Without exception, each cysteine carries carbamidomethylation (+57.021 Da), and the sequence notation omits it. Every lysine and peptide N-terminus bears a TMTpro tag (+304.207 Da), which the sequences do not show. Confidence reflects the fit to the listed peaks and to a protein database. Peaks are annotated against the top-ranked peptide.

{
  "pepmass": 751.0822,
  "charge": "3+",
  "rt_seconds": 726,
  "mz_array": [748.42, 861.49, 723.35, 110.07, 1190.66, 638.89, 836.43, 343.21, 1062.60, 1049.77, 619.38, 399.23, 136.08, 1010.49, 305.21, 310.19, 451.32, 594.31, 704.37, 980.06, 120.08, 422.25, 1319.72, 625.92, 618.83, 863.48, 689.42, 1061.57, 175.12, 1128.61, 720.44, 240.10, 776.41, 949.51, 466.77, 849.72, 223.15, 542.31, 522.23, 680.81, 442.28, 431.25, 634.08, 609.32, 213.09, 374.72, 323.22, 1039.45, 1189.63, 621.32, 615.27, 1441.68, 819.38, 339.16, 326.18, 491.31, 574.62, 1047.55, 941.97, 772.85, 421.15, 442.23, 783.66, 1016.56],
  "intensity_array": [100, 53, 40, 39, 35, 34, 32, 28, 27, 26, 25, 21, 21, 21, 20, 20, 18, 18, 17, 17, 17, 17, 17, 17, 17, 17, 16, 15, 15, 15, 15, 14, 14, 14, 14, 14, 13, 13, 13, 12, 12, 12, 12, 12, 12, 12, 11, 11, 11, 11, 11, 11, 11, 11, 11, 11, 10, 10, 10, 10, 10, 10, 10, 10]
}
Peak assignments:
ion	m/z
Imm-H	110.07
y1	175.12
tag ion	305.21
y3-NH3	326.18
y3	343.21
int QEIA	442.23
b2	491.31
y5	594.31
b3	619.38
y6	723.35
b4	748.42
y7	836.43
b5	861.49
y8	949.51
b7	1061.57
y9	1062.60
b8	1189.63
y10	1190.66
y11	1319.72
ID: SVQEIAEQLLLENHPAR (prob. 99%)
Mods: only the fixed ones
Theoretical neutral mass: 2250.2293 Da
Precursor mass error: -2.0 ppm
Explained intensity: 44%
Bond coverage: 13 of 16
Organism: Homo sapiens
Precursor neutral mass: 2250.225 Da
Order taken from the database: S1-V2, N13-H14, P15-A16

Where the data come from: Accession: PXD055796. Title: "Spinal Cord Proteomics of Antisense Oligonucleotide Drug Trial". The specimen is from Homo sapiens. Sample conditions: run type: fraction series; material: spinal cord tissue; extract: high-pH reversed-phase peptide fraction; fraction: 87. Peptides were produced with trypsin as the protease. Fragmentation: HCD; instrument: Orbitrap Astral.